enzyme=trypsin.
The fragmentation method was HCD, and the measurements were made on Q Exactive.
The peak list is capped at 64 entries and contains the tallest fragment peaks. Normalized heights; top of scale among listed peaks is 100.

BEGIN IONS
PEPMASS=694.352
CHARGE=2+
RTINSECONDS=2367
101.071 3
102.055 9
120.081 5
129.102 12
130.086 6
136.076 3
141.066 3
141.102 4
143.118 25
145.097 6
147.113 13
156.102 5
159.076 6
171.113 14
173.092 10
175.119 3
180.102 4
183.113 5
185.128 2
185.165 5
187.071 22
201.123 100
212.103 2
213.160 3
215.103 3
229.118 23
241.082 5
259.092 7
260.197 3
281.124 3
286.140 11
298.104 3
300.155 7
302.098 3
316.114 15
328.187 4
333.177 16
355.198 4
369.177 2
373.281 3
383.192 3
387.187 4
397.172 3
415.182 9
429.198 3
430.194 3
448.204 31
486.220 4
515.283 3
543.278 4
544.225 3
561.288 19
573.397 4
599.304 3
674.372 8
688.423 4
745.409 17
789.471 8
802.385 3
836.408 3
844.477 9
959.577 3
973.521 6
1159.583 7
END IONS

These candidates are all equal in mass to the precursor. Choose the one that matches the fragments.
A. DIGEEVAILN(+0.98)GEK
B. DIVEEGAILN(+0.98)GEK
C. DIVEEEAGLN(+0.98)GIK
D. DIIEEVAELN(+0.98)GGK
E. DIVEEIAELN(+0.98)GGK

A, peptide DIGEEVAILN(+0.98)GEK.

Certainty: 99%
Annotated peaks: 147.11 y1, 333.18 y3, 448.20 y4, 561.29 y5, 674.37 y6, 745.41 y7, 844.48 y8, 973.52 y9, 1159.58 y11, 229.12 b2, 286.14 b3, 415.18 b4, 544.23 b5, 129.10 y1-H2O, 130.09 y1-NH3, 430.19 y4-H2O, 543.28 y5-H2O, 397.17 b4-H2O, 201.12 a2, 387.19 a4, 143.12 int(IG-CO), 159.08 int(GE-CO), 171.11 int(IG), 185.13 int(AI), 187.07 int(GE), 241.08 int(EE-H2O), 259.09 int(EE), 298.10 int(GEE-H2O), 300.16 int(IGE), 302.10 int(N(+0.98)GE), 316.11 int(GEE), 429.20 int(IGEE), 102.06 immonium E